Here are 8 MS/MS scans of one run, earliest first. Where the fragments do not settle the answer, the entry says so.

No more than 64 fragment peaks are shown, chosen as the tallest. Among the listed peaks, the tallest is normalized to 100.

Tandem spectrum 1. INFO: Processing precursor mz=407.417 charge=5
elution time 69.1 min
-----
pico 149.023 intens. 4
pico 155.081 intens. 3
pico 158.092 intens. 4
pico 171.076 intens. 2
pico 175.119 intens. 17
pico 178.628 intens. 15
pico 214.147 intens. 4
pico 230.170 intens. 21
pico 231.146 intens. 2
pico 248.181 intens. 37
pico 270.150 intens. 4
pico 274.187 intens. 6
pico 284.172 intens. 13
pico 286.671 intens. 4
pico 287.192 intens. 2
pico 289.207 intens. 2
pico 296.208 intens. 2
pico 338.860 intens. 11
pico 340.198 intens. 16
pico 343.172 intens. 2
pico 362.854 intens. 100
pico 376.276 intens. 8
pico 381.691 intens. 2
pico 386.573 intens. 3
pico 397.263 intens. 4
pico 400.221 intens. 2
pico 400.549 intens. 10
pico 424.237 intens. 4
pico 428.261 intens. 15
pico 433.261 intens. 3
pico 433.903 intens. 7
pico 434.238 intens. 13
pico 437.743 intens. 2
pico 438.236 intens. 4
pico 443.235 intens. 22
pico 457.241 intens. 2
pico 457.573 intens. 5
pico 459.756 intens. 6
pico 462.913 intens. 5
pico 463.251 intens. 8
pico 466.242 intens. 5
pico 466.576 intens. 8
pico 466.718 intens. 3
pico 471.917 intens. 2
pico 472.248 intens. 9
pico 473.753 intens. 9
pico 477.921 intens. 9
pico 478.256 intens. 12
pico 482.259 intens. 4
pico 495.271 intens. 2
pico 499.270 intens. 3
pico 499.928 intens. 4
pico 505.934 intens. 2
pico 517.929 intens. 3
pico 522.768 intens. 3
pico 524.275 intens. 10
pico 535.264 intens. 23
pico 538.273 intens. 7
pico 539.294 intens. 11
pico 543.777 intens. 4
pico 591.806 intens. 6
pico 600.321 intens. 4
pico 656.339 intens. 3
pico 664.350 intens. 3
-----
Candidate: no confident match

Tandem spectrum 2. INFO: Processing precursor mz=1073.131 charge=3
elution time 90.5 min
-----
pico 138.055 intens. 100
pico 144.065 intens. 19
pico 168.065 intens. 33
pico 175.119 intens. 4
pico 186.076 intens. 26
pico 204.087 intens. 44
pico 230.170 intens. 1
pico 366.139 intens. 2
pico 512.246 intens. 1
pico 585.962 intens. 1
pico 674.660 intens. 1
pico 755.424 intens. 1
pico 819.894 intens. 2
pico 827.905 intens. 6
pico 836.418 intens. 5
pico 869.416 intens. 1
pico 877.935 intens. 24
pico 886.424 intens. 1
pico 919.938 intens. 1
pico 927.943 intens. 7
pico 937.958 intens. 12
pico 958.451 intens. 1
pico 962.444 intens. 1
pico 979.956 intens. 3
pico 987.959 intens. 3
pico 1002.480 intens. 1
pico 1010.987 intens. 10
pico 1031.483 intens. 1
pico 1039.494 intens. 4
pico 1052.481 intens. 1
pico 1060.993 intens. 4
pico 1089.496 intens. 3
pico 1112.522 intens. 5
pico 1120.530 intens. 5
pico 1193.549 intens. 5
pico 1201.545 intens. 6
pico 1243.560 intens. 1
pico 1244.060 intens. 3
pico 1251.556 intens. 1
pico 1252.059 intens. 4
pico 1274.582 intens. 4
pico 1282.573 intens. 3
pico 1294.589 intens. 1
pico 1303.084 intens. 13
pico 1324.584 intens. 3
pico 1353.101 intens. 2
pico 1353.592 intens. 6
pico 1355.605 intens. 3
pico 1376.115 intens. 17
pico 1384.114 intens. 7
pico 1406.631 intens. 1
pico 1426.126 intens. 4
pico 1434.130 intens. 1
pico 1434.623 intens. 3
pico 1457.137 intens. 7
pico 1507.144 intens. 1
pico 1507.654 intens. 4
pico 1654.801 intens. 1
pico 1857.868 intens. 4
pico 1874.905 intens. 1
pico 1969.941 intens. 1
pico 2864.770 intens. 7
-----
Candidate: unassigned

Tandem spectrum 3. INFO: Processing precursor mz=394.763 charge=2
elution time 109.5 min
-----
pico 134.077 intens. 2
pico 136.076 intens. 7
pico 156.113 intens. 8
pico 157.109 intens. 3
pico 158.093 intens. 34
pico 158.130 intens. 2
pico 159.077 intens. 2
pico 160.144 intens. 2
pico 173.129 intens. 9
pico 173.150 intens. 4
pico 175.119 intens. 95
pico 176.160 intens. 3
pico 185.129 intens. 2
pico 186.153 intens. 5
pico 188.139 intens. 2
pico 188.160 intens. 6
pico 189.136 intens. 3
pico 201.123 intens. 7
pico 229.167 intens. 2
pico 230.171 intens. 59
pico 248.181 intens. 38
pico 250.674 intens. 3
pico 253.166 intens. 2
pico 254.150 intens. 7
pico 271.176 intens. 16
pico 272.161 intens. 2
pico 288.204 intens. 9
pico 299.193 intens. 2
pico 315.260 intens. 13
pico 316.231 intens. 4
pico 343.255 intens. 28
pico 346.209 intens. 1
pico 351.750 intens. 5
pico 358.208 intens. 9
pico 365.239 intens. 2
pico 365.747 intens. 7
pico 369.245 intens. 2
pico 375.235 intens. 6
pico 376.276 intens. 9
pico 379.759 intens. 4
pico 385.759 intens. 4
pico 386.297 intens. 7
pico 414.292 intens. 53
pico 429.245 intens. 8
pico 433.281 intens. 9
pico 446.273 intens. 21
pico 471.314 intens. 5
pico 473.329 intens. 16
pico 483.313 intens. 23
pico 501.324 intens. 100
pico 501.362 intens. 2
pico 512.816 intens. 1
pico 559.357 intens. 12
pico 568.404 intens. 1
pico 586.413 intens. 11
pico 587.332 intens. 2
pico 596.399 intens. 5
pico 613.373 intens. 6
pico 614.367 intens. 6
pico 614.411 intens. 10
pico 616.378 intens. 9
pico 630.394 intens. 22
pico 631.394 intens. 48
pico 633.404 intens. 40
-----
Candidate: not identified

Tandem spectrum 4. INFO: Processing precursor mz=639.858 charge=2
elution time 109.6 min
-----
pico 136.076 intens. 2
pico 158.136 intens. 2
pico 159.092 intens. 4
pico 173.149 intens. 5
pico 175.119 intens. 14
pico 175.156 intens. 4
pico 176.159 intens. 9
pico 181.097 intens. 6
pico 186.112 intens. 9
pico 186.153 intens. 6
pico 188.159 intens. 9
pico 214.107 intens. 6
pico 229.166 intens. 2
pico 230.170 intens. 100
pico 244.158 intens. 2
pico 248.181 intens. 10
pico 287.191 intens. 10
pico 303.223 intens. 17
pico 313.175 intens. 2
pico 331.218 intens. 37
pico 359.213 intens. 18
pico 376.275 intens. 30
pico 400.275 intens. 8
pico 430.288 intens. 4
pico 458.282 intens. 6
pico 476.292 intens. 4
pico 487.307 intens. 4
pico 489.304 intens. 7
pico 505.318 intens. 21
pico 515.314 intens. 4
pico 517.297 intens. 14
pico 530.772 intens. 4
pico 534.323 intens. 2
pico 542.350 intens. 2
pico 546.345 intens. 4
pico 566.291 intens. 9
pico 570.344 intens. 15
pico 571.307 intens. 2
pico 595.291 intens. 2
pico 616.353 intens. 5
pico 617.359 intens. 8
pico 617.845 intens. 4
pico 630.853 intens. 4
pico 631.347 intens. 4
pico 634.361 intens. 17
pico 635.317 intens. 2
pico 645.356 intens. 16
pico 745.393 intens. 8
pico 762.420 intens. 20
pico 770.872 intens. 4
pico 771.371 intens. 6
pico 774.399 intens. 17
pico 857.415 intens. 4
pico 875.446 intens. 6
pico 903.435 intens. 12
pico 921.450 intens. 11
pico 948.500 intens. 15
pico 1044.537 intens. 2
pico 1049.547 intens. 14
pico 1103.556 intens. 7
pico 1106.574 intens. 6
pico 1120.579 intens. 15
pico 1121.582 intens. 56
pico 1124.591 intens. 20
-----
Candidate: no confident match

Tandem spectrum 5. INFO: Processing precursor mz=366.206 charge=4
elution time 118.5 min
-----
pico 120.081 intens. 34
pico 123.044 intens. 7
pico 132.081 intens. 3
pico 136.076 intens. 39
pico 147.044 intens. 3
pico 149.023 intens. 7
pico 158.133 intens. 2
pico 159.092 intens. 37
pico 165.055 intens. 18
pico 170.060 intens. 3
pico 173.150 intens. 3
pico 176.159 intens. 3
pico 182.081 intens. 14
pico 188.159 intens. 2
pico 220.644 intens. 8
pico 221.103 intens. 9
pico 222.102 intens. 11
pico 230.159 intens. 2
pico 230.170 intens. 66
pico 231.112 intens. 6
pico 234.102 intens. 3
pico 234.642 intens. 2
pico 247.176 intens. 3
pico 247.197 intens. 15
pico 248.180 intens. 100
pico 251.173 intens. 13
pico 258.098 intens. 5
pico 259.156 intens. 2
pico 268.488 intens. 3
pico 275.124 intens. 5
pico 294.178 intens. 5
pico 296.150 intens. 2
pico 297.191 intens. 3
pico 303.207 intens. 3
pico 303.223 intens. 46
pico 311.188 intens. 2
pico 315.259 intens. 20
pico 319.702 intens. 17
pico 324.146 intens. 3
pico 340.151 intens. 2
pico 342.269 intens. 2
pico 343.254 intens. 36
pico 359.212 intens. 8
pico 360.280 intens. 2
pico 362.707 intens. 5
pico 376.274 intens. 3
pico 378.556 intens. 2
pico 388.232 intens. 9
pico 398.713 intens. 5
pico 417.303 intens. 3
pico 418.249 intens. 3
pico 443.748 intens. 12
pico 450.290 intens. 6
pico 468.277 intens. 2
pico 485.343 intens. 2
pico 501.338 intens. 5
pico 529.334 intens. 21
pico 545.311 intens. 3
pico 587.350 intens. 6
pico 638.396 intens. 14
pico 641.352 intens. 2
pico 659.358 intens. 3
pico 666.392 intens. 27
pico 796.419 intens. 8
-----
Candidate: not identified

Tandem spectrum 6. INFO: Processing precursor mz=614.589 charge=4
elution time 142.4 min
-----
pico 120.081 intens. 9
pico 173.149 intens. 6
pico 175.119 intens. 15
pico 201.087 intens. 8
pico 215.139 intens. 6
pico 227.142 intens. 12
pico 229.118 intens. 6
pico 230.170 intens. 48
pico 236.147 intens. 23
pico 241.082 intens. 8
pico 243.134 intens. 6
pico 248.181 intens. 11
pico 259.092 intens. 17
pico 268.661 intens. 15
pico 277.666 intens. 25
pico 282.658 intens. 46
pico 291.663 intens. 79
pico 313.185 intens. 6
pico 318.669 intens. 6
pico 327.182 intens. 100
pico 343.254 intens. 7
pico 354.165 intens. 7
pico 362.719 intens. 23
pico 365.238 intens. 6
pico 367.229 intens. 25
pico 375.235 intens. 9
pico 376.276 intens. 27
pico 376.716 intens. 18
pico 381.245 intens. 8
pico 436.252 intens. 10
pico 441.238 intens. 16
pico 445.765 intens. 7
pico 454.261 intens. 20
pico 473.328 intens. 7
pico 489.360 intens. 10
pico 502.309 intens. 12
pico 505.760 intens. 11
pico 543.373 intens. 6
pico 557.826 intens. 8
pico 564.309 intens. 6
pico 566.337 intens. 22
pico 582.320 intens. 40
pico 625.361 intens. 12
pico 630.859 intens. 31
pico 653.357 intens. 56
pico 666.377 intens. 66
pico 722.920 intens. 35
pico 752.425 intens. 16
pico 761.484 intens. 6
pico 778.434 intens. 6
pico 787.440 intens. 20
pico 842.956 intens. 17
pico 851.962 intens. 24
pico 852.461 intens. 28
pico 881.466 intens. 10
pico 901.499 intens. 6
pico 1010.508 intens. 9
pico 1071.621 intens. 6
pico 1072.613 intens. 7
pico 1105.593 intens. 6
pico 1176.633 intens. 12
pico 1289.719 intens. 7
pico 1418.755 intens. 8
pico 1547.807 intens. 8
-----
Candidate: no peptide assigned

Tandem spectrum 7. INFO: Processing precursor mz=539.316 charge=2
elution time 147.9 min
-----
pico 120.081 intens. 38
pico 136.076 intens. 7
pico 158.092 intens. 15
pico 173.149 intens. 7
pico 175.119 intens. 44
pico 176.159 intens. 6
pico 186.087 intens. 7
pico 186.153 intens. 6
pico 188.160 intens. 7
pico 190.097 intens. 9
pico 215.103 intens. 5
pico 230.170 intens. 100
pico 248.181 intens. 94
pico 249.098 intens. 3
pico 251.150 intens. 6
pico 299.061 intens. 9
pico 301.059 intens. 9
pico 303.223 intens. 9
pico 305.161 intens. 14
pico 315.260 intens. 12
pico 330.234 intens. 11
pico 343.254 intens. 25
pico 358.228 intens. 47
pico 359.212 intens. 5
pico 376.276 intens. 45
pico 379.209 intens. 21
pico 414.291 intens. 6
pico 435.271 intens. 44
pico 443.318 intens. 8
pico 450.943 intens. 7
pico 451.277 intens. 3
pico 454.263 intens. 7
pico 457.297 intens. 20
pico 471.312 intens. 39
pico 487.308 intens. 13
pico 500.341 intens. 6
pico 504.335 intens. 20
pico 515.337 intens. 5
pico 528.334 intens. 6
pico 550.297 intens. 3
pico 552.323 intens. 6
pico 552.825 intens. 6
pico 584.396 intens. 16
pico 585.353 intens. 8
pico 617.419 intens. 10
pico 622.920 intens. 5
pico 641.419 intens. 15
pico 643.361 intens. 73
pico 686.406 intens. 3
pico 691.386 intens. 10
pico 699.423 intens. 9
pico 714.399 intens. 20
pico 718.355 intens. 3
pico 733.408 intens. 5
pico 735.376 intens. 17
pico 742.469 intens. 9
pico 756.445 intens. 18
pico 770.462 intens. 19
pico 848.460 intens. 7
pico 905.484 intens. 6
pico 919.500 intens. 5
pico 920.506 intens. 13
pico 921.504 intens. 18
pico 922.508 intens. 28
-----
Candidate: (tmt)-LANIDFR (80%)
Ion assignments: 120.081 -> imm. F; 158.092 -> y1-NH3; 175.119 -> y1; 230.170 -> intact tag; 305.161 -> y2-NH3; 315.260 -> a1; 343.254 -> b1; 414.291 -> b2; 500.341 -> a3; 528.334 -> b3; 550.297 -> y4; 641.419 -> b4; 718.355 -> y6-NH3; 735.376 -> y6; 756.445 -> b5

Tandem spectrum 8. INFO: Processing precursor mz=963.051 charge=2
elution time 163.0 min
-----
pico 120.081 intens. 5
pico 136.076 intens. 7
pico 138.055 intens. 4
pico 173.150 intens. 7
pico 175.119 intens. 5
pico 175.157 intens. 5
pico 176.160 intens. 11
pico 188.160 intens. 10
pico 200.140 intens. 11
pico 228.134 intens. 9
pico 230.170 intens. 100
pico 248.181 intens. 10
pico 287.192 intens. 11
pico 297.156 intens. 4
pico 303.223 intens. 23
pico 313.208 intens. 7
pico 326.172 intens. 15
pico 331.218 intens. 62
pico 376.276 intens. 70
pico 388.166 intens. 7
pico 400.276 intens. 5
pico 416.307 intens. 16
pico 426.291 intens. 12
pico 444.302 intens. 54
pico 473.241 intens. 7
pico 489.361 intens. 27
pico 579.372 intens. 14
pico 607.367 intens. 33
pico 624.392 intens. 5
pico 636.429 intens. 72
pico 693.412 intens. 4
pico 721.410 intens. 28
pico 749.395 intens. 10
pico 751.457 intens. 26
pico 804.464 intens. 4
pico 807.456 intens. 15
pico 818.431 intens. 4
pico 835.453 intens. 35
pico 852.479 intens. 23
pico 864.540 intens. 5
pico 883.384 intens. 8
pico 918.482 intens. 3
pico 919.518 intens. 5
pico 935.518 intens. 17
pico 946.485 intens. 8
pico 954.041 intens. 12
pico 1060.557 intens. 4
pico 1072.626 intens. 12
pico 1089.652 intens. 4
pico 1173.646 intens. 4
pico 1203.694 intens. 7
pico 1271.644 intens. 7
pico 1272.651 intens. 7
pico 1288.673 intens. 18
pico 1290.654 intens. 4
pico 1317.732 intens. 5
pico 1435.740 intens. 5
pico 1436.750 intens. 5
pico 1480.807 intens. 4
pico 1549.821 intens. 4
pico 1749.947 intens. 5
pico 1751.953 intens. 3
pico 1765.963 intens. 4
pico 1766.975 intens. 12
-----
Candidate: none found

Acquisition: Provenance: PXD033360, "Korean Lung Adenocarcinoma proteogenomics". Organism: Homo sapiens. The sample: material: lung tissue; clinical group: never-smoker lung adenocarcinoma without EGFR or ALK alteration; extract: tryptic peptides, high-pH reversed-phase fraction, global proteome; fraction: 12. The protein sample was treated with trypsin for digestion. For these measurements the instrument was Q Exactive and fragmentation was done by HCD.